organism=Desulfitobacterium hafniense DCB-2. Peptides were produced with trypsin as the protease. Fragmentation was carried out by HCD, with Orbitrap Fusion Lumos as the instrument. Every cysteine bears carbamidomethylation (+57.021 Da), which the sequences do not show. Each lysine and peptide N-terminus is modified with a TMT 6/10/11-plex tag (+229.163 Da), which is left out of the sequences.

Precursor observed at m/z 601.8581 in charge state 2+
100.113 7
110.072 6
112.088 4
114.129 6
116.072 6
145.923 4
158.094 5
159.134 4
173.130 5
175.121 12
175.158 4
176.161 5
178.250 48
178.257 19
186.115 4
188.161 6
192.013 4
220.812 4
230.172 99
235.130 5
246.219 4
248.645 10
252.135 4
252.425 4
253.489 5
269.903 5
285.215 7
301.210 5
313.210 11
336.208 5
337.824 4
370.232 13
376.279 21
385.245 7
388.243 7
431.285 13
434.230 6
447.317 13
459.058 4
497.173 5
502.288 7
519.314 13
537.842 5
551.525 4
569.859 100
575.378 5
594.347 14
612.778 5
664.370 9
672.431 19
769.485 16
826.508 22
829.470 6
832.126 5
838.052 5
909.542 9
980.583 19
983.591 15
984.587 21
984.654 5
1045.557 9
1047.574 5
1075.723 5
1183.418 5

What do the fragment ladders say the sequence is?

Neutral mass 1201.702 Da (precursor m/z 601.8581, 2+).

y ladder as read from the C-terminus, with water plus a proton (19.018) as the base:
y1 376.279: +357.261 = K(+229.16)
y2 447.317: +71.038 = A
y3 575.378: +128.061 = Q
y4 672.431: +97.053 = P
y5 769.485: +97.054 = P
y6 826.508: +57.023 = G
From the end of the y ladder to the whole peptide (MH+): 376.20 = M(+15.99) with the terminal +229.16

Result: M(ox)GPPQAK, 1201.689 Da (calculated).

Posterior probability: 99%
Fragment ions:
230.172: tag ion
370.232: b2-CH4SO
376.279: y1
385.245: y5 2+
434.230: b2
447.317: y2
569.859: parent-CH4SO 2+
575.378: y3
672.431: y4
769.485: y5
826.508: y6